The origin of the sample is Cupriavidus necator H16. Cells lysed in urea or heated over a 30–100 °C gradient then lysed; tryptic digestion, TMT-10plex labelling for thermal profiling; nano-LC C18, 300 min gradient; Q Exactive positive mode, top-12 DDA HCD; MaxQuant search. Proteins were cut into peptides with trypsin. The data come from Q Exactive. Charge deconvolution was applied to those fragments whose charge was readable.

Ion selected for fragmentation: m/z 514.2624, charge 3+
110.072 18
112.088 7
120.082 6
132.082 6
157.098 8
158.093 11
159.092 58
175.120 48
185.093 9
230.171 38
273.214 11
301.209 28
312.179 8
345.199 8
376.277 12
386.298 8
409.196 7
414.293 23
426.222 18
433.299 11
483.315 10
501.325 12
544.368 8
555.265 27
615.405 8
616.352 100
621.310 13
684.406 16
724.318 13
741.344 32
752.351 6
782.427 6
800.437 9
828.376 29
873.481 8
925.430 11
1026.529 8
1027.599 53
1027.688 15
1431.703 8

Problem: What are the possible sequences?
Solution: [TMT6plex]-AISDPSWENHR
Reliability: 99%
Also possible: none

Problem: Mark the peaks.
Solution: 616.352 -> b4; 159.092 -> W immonium; 175.120 -> y1; 230.171 -> intact tag; 741.344 -> y5; 828.376 -> y6; 301.209 -> b1; 555.265 -> y4; 414.293 -> b2; 426.222 -> y3; 110.072 -> H immonium; 724.318 -> y5-NH3; 501.325 -> b3; 925.430 -> y7; 158.093 -> y1-NH3; 273.214 -> a1; 483.315 -> b3-H2O; 185.093 -> int PS; 800.437 -> b6; 386.298 -> a2; 312.179 -> y2; 157.098 -> int PS-CO; 112.088 -> R-NH3 immonium; 409.196 -> y3-NH3; 782.427 -> b6-H2O

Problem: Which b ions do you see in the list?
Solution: b1, b2, b3, b4 and b6.

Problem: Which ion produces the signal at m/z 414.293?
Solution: The peak at m/z 414.293 belongs to b2, i.e. the first 2 residues (AI), charge 1+.